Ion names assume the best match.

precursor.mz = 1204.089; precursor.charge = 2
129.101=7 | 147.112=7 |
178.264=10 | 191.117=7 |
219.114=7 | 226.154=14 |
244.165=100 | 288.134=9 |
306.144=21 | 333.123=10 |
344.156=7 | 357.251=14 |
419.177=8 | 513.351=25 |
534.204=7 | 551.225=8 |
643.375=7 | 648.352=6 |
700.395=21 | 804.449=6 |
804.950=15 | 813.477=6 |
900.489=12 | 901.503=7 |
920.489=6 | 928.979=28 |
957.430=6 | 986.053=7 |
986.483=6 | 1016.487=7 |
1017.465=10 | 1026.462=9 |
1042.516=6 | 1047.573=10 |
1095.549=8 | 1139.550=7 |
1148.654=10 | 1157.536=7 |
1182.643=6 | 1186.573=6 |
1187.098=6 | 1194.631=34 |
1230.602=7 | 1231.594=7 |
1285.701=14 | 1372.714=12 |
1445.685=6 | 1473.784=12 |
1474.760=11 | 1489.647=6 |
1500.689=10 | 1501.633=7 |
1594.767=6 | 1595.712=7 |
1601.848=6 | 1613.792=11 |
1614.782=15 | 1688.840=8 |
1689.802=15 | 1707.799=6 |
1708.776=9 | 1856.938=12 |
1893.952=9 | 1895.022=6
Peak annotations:
- y1-H2O, 129.10
- y1, 147.11
- a2, 191.12
- b2, 219.11
- y2-H2O, 226.15
- y2, 244.17
- b3-H2O, 288.13
- b3, 306.14
- internal-SMN, 333.12
- internal-GSQA, 344.16
- y3, 357.25
- b4-H2O, 419.18
- b5-NH3, 534.20
- b5, 551.23
- y6, 643.38
- y7, 700.40
- y8, 813.48
- y18++, 928.98
- b10-H2O, 1017.47
- y20-H2O++, 1042.52
- y10, 1047.57
- y11, 1148.65
- y12, 1285.70
- y13, 1372.71
- y14, 1473.78
- b14-H2O, 1489.65
- y15, 1601.85
- y16, 1688.84
- b16-H2O, 1689.80
- b16, 1707.80
- y18, 1856.94
First choice: AFSMNPASQTSHTFSIGSQALPK, 0.75
Measured neutral mass: 2406.163 Da

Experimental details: Sample details: organism: Saccharomyces cerevisiae. The peptides come from proteins digested with trypsin. The data were collected using HCD fragmentation.